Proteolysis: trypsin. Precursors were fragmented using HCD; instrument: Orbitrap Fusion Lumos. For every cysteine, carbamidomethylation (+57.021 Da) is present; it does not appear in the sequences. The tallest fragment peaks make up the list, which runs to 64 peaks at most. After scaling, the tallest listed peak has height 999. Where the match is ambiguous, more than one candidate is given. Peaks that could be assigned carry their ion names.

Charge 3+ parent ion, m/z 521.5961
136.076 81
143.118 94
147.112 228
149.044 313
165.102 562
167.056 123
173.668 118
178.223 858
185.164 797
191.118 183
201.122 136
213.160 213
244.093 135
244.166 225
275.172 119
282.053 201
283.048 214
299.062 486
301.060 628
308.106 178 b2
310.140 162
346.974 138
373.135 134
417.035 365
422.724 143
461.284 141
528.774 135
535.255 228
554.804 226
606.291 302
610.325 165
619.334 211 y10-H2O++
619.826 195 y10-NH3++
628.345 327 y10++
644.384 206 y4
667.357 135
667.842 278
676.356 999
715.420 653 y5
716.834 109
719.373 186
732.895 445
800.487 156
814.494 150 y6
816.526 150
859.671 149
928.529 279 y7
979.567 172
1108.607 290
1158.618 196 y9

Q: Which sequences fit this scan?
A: {"FCPTENVAK(gg)INR": "99%"}

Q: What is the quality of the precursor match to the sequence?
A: Calculated m/z: 521.5963; error: -0.4 ppm.